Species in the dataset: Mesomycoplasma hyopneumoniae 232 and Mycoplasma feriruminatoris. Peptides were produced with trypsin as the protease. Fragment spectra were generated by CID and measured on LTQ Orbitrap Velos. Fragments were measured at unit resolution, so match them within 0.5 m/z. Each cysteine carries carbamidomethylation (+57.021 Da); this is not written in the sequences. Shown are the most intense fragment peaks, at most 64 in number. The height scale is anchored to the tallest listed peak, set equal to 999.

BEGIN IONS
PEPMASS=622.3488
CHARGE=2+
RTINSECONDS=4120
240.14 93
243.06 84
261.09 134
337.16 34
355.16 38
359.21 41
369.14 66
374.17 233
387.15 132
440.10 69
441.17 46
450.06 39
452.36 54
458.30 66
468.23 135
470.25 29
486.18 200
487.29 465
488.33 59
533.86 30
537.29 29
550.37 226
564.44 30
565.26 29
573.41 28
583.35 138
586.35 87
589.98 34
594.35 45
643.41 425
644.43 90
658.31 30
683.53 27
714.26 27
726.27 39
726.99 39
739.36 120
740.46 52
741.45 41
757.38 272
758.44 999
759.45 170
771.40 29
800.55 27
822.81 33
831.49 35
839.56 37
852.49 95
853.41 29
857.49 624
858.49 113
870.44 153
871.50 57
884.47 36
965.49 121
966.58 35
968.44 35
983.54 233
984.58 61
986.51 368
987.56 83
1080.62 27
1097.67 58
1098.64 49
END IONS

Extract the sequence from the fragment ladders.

Precursor at m/z 622.3488 and 2+, hence neutral mass 1242.683 Da.

Reading from the C-terminal end, the y series starts at water plus a proton (19.018):
y2 261.09: +242.07 = maybe E + L/I, or K/Q + N; order not shown
y3 374.17: +113.08 = L/I
y4 487.29: +113.12 = L/I
y5 586.35: +99.06 = V
y6 643.41: +57.06 = G
y7 758.44: +115.03 = D
y8 857.49: +99.05 = V
y9 986.51: +129.02 = E
Final y -> MH+: 257.18 = maybe A + W, or C(+57.02) + P, or E + K/Q, or R + T; order not shown

b-ion ladder, read starting at the N-terminus, from a single proton (1.007):
b 387.15: +386.14 = an unresolved gap
b 486.18: +99.03 = V
b 658.31: +172.13 = maybe A + T, or D + G; order not shown
b 757.38: +99.07 = V
b 870.44: +113.06 = L/I
b 983.54: +113.10 = L/I
b 1097.67: +114.13 = N
What remains between the final b ion and the whole peptide (MH+, less water)? 128.01 = K/Q

Together the steps give [257.18]EVDGVLLN(K/Q), with each open stretch written as its mass. Each L may be isoleucine.

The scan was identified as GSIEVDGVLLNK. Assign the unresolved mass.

- GSI: calculated 257.138, observed 257.18
The peptide's calculated mass is 1242.682 Da.

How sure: very strong
Fragment assignments:
- b3-H2O, 240.14
- y2-H2O, 243.06
- y2, 261.09
- a4, 359.21
- b4-H2O, 369.14
- y3, 374.17
- b4, 387.15
- a5, 458.30
- b5-H2O, 468.23
- y4-NH3, 470.25
- b5, 486.18
- y4, 487.29
- y4 isotope, 488.33
- y10^2+, 550.37
- y5, 586.35
- y6, 643.41
- y6 isotope, 644.43
- b7, 658.31
- b8-H2O, 739.36
- b8, 757.38
- y7, 758.44
- y7 isotope, 759.45
- b9-H2O, 852.49
- b9-H2O isotope, 853.41
- y8, 857.49
- y8 isotope, 858.49
- b9, 870.44
- b9 isotope, 871.50
- b10-H2O, 965.49
- b10-H2O isotope, 966.58
- y9-H2O, 968.44
- b10, 983.54
- b10 isotope, 984.58
- y9, 986.51
- y9 isotope, 987.56
- b11-NH3, 1080.62
- b11, 1097.67
- b11 isotope, 1098.64